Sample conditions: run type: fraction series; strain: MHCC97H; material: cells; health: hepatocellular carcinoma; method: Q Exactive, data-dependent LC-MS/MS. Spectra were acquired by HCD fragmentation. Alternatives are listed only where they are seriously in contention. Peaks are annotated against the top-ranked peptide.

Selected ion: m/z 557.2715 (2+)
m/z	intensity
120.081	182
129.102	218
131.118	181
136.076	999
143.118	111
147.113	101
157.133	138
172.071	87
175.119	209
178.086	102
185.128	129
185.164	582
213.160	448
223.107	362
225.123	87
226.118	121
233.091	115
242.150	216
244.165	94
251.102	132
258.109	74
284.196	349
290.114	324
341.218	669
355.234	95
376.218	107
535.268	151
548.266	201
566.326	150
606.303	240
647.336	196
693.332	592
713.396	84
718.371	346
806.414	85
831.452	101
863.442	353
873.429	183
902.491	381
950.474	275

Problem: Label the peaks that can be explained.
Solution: {"y1 +R": 175.119, "y4 +SLC[+57.0215]": 535.268, "y5 +A": 606.303, "y6 +S": 693.332, "y7 +L": 806.414, "y8 +G": 863.442, "y9 +S": 950.474, "b2 +YS": 251.102, "b2-H2O": 233.091, "b3-H2O": 290.114, "a2": 223.107, "precursor-H2O^2+": 548.266, "imm. Y": 136.076}

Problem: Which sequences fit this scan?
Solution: YSGLSASLC[+57.0215]R, probability 0.99
Likely co-fragmented peptide: LQC[+57.0215]FPQPPK (2+, m/z 557.79): y1 147.113, b2 242.150, y2 244.165, y3 341.218, y5 566.326, y6 713.396, y7 873.429